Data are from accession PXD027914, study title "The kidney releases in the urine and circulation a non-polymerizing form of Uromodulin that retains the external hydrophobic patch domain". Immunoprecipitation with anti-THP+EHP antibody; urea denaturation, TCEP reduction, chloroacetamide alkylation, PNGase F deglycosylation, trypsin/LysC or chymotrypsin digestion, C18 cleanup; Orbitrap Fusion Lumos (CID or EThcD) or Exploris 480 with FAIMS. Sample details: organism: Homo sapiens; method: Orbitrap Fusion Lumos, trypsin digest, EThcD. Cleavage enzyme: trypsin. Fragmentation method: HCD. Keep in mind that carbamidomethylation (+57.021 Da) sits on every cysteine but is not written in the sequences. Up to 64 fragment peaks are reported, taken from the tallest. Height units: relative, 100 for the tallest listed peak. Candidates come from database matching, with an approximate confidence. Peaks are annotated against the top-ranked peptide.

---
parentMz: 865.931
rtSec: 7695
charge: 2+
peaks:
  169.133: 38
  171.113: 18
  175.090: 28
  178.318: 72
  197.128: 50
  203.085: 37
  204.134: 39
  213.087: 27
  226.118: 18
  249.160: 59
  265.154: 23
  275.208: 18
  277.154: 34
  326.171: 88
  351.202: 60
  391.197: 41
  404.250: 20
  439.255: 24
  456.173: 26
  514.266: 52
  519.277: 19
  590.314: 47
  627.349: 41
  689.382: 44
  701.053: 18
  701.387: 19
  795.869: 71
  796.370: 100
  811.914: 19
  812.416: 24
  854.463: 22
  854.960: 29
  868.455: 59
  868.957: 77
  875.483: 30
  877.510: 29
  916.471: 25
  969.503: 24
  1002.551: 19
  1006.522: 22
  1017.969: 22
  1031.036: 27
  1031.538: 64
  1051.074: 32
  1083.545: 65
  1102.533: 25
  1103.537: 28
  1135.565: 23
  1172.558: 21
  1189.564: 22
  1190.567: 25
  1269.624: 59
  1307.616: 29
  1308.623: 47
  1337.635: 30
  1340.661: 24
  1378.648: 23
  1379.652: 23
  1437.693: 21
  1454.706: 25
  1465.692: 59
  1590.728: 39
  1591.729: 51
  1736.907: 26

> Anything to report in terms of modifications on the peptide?
Nope.

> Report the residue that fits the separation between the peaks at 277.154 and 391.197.
The spacing of 114.043 matches asparagine (N), whose residue mass is 114.043.

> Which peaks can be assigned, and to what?
- 204.13: y2 +GK
- 351.20: y3 +F
- 514.27: y4 +Y
- 627.35: y5 +L
- 969.50: y8 +DNI
- 1083.55: y9 +N
- 1269.62: y10 +W
- 1340.66: y11 +A
- 1454.71: y12 +N
- 277.15: b2 +LY
- 391.20: b3 +N
- 249.16: a2

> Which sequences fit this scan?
{"LYNAWNDNILYFGK": "firm"}